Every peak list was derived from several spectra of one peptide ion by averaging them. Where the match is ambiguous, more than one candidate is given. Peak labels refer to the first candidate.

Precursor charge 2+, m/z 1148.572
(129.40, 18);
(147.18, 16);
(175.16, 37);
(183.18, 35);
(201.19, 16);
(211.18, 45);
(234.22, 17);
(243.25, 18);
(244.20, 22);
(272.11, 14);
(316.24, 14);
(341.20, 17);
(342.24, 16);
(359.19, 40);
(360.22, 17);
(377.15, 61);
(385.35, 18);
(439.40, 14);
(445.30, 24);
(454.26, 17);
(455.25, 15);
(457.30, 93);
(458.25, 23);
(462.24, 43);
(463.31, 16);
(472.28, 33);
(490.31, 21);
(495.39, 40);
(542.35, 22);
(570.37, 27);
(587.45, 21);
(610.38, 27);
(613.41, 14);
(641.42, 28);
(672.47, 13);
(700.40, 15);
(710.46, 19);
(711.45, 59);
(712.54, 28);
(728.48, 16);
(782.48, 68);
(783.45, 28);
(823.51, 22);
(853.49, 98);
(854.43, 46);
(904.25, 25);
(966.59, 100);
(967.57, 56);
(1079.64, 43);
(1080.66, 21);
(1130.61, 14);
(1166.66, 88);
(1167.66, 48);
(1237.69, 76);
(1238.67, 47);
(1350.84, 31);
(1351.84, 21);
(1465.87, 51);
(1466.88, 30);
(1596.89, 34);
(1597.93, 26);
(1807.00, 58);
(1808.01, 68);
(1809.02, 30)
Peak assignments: y1 or a2 147.18; b2 175.16; y2 or a3 234.22; b3-H2O 244.20; b4-H2O 359.19; b4 377.15; b5-H2O 472.28; b5 490.31; y4 495.39; b6-NH3 570.37; b6 587.45; y5 610.38; a7 672.47; b7 700.40; y6 711.45; y6 isotope 712.54; y7 782.48; y7 isotope 783.45; y8 853.49; y8 isotope 854.43; y17^2 904.25; y9 966.59; y9 isotope 967.57; y10 1079.64; y10 isotope 1080.66; b11 1130.61; y11 1166.66; y11 isotope 1167.66; y12 1237.69; y12 isotope 1238.67; y13 1350.84; y13 isotope 1351.84; y14 1465.87; y14 isotope 1466.88; y15 1596.89; y15 isotope 1597.93; y17 1807.00; y17 isotope 1808.01
Best match: SSSDLPLMDLASILAATDNFSK (99%)
Mods: none
Theoretical neutral mass: 2295.1304 Da
Share of listed intensity explained: 71%
Order not shown by the fragments: S3-D4, N19-K22

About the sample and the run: Material from Zea mays was analysed. How were the ions fragmented? By HCD. Fragments were measured at unit resolution, so match them within 0.5 m/z.